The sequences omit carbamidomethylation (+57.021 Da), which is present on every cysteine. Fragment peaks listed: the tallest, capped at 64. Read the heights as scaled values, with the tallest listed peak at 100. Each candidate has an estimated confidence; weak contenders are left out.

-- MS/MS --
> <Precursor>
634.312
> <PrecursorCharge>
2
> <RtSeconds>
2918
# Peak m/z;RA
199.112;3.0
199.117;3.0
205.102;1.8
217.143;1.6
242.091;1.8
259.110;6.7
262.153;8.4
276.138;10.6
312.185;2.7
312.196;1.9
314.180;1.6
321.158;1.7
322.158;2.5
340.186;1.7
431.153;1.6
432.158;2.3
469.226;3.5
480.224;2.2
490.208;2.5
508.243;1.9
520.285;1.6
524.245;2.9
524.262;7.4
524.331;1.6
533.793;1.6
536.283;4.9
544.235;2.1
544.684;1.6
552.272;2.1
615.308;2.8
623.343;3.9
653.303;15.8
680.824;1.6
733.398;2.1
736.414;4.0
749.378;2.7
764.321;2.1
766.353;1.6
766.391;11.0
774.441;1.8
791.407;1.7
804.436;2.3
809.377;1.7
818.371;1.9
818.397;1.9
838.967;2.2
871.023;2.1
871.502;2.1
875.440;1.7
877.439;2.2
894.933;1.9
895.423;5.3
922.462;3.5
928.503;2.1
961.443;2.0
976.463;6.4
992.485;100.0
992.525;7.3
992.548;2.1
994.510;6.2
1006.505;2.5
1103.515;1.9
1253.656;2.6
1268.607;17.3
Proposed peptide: FQPEIEWYR 0.99
Mods: none
Intensity explained: 54%
Cleavages seen: 5 of 8
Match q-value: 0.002
Precursor neutral mass: 1266.609 Da
Peak assignments: b2-NH3 at 259.110, b2 at 276.138, y2-NH3 at 321.158, int(PEI) at 340.186, int(PEIE) at 469.226, y3 at 524.262, y8-NH3++ at 552.272, b5 at 615.308, y4 at 653.303, y5 at 766.391, int(PEIEWY) at 818.371, y6 at 895.423, y7 at 992.485, y8-NH3 at 1103.515

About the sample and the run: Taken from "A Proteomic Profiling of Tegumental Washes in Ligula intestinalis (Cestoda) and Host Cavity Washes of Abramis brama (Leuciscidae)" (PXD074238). Sample conditions: extract: PBS wash with protease inhibitors. The peptides result from digestion with trypsin. Instrument used: timsTOF Pro.